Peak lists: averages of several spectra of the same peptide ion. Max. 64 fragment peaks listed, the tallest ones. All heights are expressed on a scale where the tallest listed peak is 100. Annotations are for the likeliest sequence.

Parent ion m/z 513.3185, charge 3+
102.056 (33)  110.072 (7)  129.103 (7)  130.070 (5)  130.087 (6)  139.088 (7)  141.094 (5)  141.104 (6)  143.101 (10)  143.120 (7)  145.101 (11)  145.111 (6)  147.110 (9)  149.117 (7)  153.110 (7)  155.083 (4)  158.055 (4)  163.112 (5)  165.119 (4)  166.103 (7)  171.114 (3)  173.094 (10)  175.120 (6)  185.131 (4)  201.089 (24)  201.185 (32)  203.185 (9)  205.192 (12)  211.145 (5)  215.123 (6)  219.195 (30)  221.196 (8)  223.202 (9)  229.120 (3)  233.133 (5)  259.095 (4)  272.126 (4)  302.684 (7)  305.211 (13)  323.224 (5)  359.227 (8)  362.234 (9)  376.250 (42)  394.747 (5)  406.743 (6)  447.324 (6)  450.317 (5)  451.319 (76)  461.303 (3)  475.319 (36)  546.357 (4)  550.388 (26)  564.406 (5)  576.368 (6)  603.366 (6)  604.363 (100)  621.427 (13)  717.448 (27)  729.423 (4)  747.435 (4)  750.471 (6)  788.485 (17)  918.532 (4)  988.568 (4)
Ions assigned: y1 (451.319), y2 (550.388), y3 (621.427), y4 (750.471), b1 (376.250), b2 (475.319), b3 (604.363), b4 (717.448), b5 (788.485), b7 (988.568), a2 (447.324), a3 (576.368), int(AV-CO) (143.120), int(AV) (171.114), int(AE-CO) (173.094), int(IA) (185.131), int(AE) (201.089), int(VE) (229.120), int(AEA) (272.126), immonium E (102.056), cleaved tag (305.211)
Interpretation: [+304.2054]-AVEIAEAVK[+304.2054]
Match confidence: confident, 99%
Explained intensity: 59%; Backbone bonds with an ion: 8 of 8

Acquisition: The biological source of the sample is Escherichia coli. Fragmented using HCD.